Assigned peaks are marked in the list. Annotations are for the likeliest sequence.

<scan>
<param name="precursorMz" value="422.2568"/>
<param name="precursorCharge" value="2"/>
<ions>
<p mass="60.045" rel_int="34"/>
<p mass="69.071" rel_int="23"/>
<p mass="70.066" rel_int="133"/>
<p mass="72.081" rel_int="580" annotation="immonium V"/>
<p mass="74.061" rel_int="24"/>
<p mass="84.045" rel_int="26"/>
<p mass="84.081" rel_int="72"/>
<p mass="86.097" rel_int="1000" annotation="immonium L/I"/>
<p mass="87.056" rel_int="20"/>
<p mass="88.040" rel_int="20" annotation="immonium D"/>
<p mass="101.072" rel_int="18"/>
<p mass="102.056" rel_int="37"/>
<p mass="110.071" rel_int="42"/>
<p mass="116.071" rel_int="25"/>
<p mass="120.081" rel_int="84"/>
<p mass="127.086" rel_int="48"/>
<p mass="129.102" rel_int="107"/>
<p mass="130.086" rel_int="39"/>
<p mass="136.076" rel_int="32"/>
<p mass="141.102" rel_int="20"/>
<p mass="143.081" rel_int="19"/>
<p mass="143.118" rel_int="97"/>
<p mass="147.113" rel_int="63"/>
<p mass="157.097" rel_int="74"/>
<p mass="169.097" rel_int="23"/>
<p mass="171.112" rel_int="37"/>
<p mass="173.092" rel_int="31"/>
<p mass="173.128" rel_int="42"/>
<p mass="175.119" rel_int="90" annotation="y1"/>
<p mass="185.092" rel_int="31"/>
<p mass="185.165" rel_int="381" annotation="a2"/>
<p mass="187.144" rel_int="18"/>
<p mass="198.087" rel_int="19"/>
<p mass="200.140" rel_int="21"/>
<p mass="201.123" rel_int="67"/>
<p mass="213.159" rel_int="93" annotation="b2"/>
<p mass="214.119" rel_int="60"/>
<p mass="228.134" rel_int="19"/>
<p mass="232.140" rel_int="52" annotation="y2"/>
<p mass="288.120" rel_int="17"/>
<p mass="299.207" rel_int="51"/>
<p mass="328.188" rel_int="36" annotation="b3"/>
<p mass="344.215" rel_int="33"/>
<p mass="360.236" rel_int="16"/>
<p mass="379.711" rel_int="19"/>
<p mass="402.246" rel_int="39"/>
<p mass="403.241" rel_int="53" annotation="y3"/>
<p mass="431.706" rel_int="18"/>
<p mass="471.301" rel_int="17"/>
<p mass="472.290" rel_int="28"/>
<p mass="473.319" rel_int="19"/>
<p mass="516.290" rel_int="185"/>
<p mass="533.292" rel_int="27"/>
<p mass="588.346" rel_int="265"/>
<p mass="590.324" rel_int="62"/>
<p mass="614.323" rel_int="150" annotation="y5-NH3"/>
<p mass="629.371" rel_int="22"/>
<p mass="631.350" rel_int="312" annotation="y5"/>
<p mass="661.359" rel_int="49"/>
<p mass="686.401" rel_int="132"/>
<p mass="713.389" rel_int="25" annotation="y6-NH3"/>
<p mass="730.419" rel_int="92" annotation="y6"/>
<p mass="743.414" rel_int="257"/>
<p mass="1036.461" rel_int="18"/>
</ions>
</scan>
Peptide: IVDIK(carb)GR
Assignment confidence: very likely, 90%
Lower-ranked matches: -
Modified residues: carbamylation on K5; Molecular formula: C36H66N12O11; Calculated mass: 842.4974 Da; Precursor error: +1.9 ppm; Share of listed intensity explained: 52%; Backbone bonds with an ion: 6 of 6; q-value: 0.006; Protein match: Enolase (eno, Q9HXZ5); Organism: Pseudomonas aeruginosa

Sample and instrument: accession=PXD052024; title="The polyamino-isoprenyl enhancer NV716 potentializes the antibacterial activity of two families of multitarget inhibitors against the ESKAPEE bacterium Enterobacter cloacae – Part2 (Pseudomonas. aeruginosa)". Sample: Pseudomonas aeruginosa BWHPSA046. Lysate (1 mg/mL) incubated with CyC32yne 200 µM or DMSO overnight; click reaction with desthiobiotin-PEG3-azide; acetone precipitation; streptavidin enrichment; in-gel trypsin digestion; nanoLC-MS/MS on Q Exactive Plus (HCD). The proteins underwent trypsin digestion. Which instrument? Q Exactive Plus. Note that fragments of known charge are reported as if singly charged.